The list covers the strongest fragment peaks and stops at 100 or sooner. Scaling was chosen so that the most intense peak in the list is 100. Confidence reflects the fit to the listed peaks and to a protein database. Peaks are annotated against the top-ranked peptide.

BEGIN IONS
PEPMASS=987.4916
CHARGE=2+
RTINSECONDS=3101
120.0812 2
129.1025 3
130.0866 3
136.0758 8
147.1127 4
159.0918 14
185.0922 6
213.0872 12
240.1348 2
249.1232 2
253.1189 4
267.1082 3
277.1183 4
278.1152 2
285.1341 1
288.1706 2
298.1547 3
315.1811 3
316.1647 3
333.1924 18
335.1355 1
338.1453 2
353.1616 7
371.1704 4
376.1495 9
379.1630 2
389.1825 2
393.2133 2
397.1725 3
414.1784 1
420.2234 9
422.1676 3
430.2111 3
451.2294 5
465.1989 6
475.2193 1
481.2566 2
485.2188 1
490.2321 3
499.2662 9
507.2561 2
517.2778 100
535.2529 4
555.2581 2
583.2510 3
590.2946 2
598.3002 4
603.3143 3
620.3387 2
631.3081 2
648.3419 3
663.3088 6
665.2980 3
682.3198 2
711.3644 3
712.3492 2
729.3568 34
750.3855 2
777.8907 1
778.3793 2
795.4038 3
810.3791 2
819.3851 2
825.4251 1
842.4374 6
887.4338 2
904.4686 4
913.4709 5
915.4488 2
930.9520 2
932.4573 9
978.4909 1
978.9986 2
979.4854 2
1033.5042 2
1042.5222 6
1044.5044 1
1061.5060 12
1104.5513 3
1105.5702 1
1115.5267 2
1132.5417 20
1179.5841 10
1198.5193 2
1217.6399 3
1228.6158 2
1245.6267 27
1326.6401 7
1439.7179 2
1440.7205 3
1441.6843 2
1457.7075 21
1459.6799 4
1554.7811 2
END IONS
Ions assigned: 147.1127 y1, 333.1924 y2, 420.2234 y3, 517.2778 y4, 729.3568 y6, 842.4374 y7, 913.4709 y8, 1042.5222 y9, 1179.5841 y10, 590.2946 y10^2+, 1326.6401 y11, 1439.7179 y12, 887.4338 y15^2+, 930.9520 y16^2+, 535.2529 b5, 648.3419 b6, 795.4038 b7, 932.4573 b8, 1061.5060 b9, 1132.5417 b10, 1245.6267 b11, 1457.7075 b13, 777.8907 b14^2+, 129.1025 y1-H2O, 130.0866 y1-NH3, 315.1811 y2-H2O, 316.1647 y2-NH3, 499.2662 y4-H2O, 825.4251 y7-NH3, 711.3644 y12-H2O^2+, 240.1348 b3-H2O, 631.3081 b6-NH3, 778.3793 b7-NH3, 1115.5267 b10-NH3, 1228.6158 b11-NH3, 507.2561 a5, 620.3387 a6, 904.4686 a8, 1033.5042 a9, 1104.5513 a10, 1217.6399 a11, 978.4909 p-H2O^2+, 185.0922 PS internal, 213.0872 PD internal, 267.1082 HE internal, 278.1152 YN internal, 285.1341 FH internal, 335.1355 GYN internal, 338.1453 HEA internal, 353.1616 PSW-H2O internal, 371.1704 PSW internal, 397.1725 PDPS internal, 414.1784 FHE internal, 422.1676 SGYN internal, 451.2294 HEAI internal, 583.2510 PDPSW internal, 120.0812 F immonium, 136.0758 Y immonium, 159.0918 W immonium, 978.9986 p-H2O^2+ isotope, 1440.7205 y12 isotope
Call: ISGYNLFHEAIPDPSWK
Confidence in the match: 99%
Mass error: +0.2 ppm
Matched intensity: 83%
Bonds covered: 13 of 16
Protein's organism: Homo sapiens
Precursor neutral mass: 1972.969 Da

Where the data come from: Species of origin: Homo sapiens. MS/MS fragmentation: HCD.